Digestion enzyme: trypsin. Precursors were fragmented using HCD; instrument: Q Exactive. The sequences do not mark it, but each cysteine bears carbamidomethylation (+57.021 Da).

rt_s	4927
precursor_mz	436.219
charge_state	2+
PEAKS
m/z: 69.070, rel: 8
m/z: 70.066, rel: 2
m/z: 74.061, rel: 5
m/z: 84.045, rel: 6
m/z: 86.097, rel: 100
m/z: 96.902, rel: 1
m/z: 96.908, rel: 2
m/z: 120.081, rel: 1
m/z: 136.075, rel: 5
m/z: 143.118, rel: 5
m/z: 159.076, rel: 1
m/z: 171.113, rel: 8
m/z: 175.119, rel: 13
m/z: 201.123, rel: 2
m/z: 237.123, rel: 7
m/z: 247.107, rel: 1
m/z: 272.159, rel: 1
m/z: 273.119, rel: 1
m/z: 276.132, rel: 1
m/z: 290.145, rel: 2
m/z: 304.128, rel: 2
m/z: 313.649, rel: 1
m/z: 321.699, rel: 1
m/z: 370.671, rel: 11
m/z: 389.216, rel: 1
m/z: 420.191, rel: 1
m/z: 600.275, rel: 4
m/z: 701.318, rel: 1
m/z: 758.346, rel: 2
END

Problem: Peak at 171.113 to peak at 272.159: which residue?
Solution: The gap is 101.046, which matches threonine (T), residue mass 101.048.

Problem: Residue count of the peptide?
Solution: Length: 7 residues.

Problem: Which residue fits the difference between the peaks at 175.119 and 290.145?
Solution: Delta = 115.026; match: aspartate (D) (residue mass 115.027).

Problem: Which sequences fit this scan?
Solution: {"IGTYFDR": 0.98}

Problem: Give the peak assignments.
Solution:
  175.12 y1
  290.15 y2
  600.28 y4
  701.32 y5
  758.35 y6
  171.11 b2
  272.16 b3
  273.12 y2-NH3
  420.19 y3-NH3
  370.67 y6-H2O++
  143.12 a2
  159.08 int(GT)
  74.06 imm. T
  86.10 imm. L/I
  120.08 imm. F
  136.08 imm. Y

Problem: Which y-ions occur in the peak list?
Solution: y1, y2, y4, y5 and y6.

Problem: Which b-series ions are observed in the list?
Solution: b2 and b3.